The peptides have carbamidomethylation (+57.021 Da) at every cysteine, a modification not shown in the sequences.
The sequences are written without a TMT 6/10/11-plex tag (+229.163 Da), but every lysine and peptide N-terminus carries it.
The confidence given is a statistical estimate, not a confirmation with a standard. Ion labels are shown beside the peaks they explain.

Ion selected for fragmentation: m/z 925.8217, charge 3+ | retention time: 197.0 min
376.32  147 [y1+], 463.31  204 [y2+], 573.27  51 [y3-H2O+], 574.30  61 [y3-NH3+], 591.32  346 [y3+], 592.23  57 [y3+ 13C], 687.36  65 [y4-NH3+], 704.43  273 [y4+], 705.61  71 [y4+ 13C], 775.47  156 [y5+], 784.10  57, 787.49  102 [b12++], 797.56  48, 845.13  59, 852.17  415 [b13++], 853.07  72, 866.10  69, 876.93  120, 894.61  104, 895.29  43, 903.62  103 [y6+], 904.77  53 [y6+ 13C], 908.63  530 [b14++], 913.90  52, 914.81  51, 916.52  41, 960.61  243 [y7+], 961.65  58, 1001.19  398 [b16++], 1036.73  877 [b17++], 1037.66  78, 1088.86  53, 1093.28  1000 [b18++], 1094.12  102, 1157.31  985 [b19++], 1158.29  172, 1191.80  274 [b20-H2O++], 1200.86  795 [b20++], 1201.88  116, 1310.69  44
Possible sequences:
  HIDTASAYQVEEEIGQAIQSK - confident
Mods: only the fixed ones; Monoisotopic mass: 2774.4492 Da; Precursor error: -2.1 ppm; Share of listed intensity explained: 84%; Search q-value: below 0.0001

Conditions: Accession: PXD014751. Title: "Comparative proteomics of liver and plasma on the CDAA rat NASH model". Origin (species): Rattus norvegicus. Conditions of this sample: strain: Han Wistar (RjHan:WI); time: 12 weeks on diet; diet: CDAA and CSAA animals mixed in one TMT plex. The proteins were cleaved with trypsin. Instrument: Orbitrap Fusion Lumos; fragmentation: CID. MS2 resolution: low (0.5 m/z tolerance).